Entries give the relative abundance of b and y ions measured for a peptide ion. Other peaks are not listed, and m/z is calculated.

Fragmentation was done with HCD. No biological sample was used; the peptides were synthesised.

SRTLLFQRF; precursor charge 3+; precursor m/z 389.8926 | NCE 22
166.086 / 4.0 "y1"
225.627 / 1.0 "y3^2+"
229.640 / 1.0 "b4^2+"
244.140 / 1.0 "b2"
286.182 / 3.0 "b5^2+"
299.161 / 23.0 "y4^2+"
322.187 / 7.0 "y2"
345.188 / 9.0 "b3"
355.703 / 4.0 "y5^2+"
450.246 / 61.0 "y3"
458.272 / 89.0 "b4"
501.796 / 2.0 "b8^2+"
571.356 / 59.0 "b5"
597.314 / 100.0 "y4"
710.398 / 8.0 "y5"
718.425 / 2.0 "b6"

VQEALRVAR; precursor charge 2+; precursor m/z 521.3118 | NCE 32
175.119 / 100.0 "y1"
228.134 / 20.0 "b2"
246.156 / 9.0 "y2"
343.227 / 26.0 "y6^2+"
345.224 / 11.0 "y3"
357.177 / 6.0 "b3"
471.778 / 12.0 "y8^2+"
697.399 / 40.0 "b6"
796.468 / 34.0 "b7"
814.489 / 7.0 "y7"
867.505 / 49.0 "b8"

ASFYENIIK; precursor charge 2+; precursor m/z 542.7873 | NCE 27
147.113 / 14.0 "y1"
159.076 / 24.0 "b2"
260.197 / 9.0 "y2"
306.145 / 4.0 "b3"
373.281 / 3.0 "y3"
390.219 / 3.0 "y6^2+"
463.753 / 50.0 "y7^2+"
469.208 / 1.0 "b4"
487.324 / 11.0 "y4"
507.269 / 6.0 "y8^2+"
616.366 / 50.0 "y5"
779.430 / 100.0 "y6"
825.378 / 3.0 "b7"
926.498 / 58.0 "y7"
1013.530 / 12.0 "y8"

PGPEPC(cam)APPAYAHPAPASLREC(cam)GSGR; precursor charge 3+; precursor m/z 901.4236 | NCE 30
155.081 / 11.1 "b2"
175.119 / 2.8 "y1"
252.134 / 4.2 "b3"
381.177 / 61.1 "b4"
478.230 / 2.8 "b5"
536.225 / 2.8 "y5"
595.291 / 2.8 "y11^2+"
638.260 / 2.8 "b6"
679.336 / 19.4 "y13^2+"
709.297 / 16.7 "b7"
747.865 / 5.6 "y14^2+"
757.348 / 2.8 "b15^2+"
783.384 / 5.6 "y15^2+"
864.915 / 4.2 "y16^2+"
900.434 / 2.8 "y17^2+"
948.960 / 12.5 "y18^2+"
974.440 / 1.4 "b10"
997.487 / 100.0 "y19^2+"
1033.005 / 16.7 "y20^2+"
1113.021 / 6.9 "y21^2+"
1161.547 / 93.1 "y22^2+"
1208.541 / 2.8 "b12"
1226.068 / 2.8 "y23^2+"
1345.599 / 2.8 "b13"
1357.664 / 2.8 "y13"

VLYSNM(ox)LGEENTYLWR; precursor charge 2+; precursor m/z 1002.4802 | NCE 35
175.119 / 31.0 "y1"
213.160 / 34.0 "b2"
361.198 / 21.0 "y2"
474.282 / 17.0 "y3"
637.346 / 13.0 "y4"
738.393 / 11.0 "y5"
852.436 / 17.0 "y6"
981.479 / 28.0 "y7"
1110.521 / 19.0 "y8"
1167.543 / 100.0 "y9"
1280.627 / 48.0 "y10"

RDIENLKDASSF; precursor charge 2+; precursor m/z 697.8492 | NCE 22
166.086 / 6.0 "y1"
253.118 / 17.0 "y2"
272.135 / 22.0 "b2"
340.150 / 11.0 "y3"
385.219 / 6.0 "b3"
411.187 / 16.0 "y4"
492.759 / 32.0 "b8^2+"
514.262 / 26.0 "b4"
526.214 / 19.0 "y5"
528.278 / 72.0 "b9^2+"
562.285 / 6.0 "y10^2+"
571.794 / 78.0 "b10^2+"
615.310 / 100.0 "b11^2+"
628.305 / 17.0 "b5"
654.309 / 24.0 "y6"
741.389 / 69.0 "b6"
767.393 / 5.0 "y7"
869.484 / 49.0 "b7"
984.511 / 22.0 "b8"
1055.548 / 12.0 "b9"
1142.580 / 3.0 "b10"

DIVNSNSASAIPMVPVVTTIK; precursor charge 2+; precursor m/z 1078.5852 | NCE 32
147.113 / 4.0 "y1"
229.118 / 17.0 "b2"
260.197 / 2.0 "y2"
361.245 / 5.0 "y3"
442.230 / 5.0 "b4"
462.292 / 17.0 "y4"
529.262 / 5.0 "b5"
561.361 / 13.0 "y5"
660.429 / 1.0 "y6"
730.337 / 6.0 "b7"
757.482 / 64.0 "y7"
801.374 / 4.0 "b8"
856.550 / 6.0 "y8"
888.406 / 2.0 "b9"
959.443 / 4.0 "b10"
987.591 / 2.0 "y9"
1072.527 / 3.0 "b11"
1084.643 / 100.0 "y10"
1197.728 / 15.0 "y11"
1268.765 / 7.0 "y12"
1355.797 / 10.0 "y13"
1426.834 / 4.0 "y14"
1513.866 / 4.0 "y15"
1627.909 / 2.0 "y16"

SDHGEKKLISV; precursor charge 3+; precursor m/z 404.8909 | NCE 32
118.086 / 100.0 "y1"
203.066 / 16.0 "b2"
205.118 / 81.0 "y2"
340.125 / 44.0 "b3"
391.693 / 26.0 "b7^2+"
397.147 / 19.0 "b4"
448.235 / 45.0 "b8^2+"
504.777 / 30.0 "b9^2+"
505.803 / 20.0 "y9^2+"
526.189 / 45.0 "b5"
548.293 / 30.0 "b10^2+"
563.317 / 7.0 "y10^2+"
654.284 / 20.0 "b6"
782.379 / 16.0 "b7"
895.463 / 14.0 "b8"

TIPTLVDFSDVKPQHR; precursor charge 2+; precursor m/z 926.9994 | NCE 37
175.119 / 51.0 "y1"
215.139 / 39.0 "b2"
312.192 / 45.0 "b3"
537.289 / 100.0 "y4"
665.384 / 35.0 "y5"
764.453 / 67.0 "y6"
771.407 / 14.0 "y13^2+"
879.480 / 18.0 "y7"
966.512 / 66.0 "y8"
1113.580 / 62.0 "y9"
1228.607 / 80.0 "y10"
1327.675 / 47.0 "y11"
1541.821 / 22.0 "b14"
1638.860 / 17.0 "y14"